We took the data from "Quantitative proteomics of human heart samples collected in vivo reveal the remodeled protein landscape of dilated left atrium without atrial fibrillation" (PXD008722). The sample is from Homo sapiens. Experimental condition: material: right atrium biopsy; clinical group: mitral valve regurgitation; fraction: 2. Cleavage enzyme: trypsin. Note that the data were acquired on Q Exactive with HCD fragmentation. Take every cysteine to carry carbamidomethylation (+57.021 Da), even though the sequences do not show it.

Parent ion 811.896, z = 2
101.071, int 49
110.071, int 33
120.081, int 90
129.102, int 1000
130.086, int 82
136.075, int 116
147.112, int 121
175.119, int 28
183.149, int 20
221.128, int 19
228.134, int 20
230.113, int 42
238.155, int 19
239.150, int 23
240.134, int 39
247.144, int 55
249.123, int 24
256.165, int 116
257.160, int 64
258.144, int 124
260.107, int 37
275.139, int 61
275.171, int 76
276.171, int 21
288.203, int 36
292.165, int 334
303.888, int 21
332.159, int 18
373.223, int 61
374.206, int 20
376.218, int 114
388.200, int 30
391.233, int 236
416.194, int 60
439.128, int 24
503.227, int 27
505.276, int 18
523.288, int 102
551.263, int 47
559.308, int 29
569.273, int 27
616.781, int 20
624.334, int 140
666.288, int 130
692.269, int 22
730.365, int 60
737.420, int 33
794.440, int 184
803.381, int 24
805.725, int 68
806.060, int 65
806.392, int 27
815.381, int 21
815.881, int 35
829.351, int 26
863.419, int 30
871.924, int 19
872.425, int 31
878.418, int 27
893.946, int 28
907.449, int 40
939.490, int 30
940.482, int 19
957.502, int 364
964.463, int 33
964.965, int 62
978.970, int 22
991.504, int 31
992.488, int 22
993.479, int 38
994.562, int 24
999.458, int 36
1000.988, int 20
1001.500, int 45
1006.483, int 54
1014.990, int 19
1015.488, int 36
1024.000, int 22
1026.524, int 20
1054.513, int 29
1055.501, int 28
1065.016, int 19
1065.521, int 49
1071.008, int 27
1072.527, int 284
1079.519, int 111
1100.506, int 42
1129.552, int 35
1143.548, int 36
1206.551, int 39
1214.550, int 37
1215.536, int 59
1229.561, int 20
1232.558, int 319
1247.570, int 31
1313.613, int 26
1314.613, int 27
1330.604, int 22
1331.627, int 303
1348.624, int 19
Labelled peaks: y1+ = 147.112, y2+ = 275.171, y3+ = 376.218, y4+ = 523.288, y5+ = 624.334, y6+ = 737.420, y7+ = 794.440, y8+ = 957.502, y9+ = 1072.527, y10+ = 1232.558, y10++ = 616.781, y11+ = 1331.627, y12++ = 730.365, b2+ = 292.165, b3+ = 391.233, b4+ = 551.263, b5+ = 666.288, b6+ = 829.351, b8+ = 999.458, b9+ = 1100.506, b10+ = 1247.570, b11+ = 1348.624, y1-H2O+ = 129.102, y1-NH3+ = 130.086, y2-H2O+ = 257.160, y2-NH3+ = 258.144, y4-H2O+ = 505.276, y8-H2O+ = 939.490, y8-NH3+ = 940.482, y9-H2O+ = 1054.513, y9-NH3+ = 1055.501, y10-H2O+ = 1214.550, y10-NH3+ = 1215.536, y11-H2O+ = 1313.613, b2-NH3+ = 275.139, b3-H2O+ = 373.223, b3-NH3+ = 374.206, b10-H2O+ = 1229.561, b11-H2O+ = 1330.604, parent-NH3++ = 803.381, int TF-CO = 221.128, int TQ = 230.113, int TF = 249.123, int VC = 260.107, int KVC = 388.200, int CN[Deamidated]Y = 439.128, int KVCN[Deamidated] = 503.227, imm. Q = 101.071, imm. F = 120.081, imm. Y = 136.075, y11-H2O+ isotope = 1314.613
Sequence: YKVCN[Deamidated]YGLTFTQK [very strong]
Modifications: deamidation on N5
Formula: C74H111N17O22S
Calculated monoisotopic mass: 1621.7810 Da
Share of listed intensity explained: 75%
Cleavages seen: 12 of 12
Neutral mass: 1621.777 Da